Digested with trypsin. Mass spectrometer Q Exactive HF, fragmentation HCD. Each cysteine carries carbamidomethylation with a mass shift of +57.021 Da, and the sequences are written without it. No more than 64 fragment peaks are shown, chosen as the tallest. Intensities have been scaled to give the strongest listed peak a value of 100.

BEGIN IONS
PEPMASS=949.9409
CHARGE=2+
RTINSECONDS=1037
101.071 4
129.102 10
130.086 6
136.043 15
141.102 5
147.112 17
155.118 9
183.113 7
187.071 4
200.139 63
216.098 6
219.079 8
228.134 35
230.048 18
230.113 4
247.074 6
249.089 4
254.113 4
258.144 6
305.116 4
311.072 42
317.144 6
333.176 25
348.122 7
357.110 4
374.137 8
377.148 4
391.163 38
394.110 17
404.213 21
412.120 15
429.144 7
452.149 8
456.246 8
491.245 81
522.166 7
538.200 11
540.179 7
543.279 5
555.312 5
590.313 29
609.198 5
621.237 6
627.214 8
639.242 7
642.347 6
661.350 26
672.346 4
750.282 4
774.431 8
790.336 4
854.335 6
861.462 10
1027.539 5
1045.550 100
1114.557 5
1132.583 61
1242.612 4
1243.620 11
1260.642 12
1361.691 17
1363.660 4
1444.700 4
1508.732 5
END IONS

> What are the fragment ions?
{"147.112": "y1+", "333.176": "y3+", "404.213": "y4+", "491.245": "y5+", "590.313": "y6+", "661.350": "y7+", "774.431": "y8+", "861.462": "y9+", "1045.550": "y11+", "1132.583": "y12+", "1260.642": "y13+", "1361.691": "y14+", "1508.732": "y15+", "228.134": "b2+", "391.163": "b3+", "538.200": "b4+", "639.242": "b5+", "854.335": "b7+", "129.102": "y1-H2O+", "130.086": "y1-NH3+", "258.144": "y2-H2O+", "1027.539": "y11-H2O+", "1243.620": "y13-NH3+", "672.346": "y14-H2O++", "374.137": "b3-NH3+", "621.237": "b5-H2O+", "750.282": "b6-NH3+", "790.336": "b7-CH4SO+", "200.139": "a2+", "187.071": "GE internal", "216.098": "QS internal", "230.113": "TQ internal", "249.089": "M(ox)T internal", "311.072": "M(diox)M(ox) internal", "317.144": "TQS internal", "377.148": "M(ox)TQ internal", "394.110": "M(diox)M(ox)T-H2O internal", "412.120": "M(diox)M(ox)T internal", "456.246": "PSSLA internal", "540.179": "M(diox)M(ox)TQ internal", "555.312": "PSSLAV internal", "101.071": "imm(Q)"}

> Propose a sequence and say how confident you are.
{"NIM(diox)M(ox)TQSPSSLAVSAGEK": "90%"}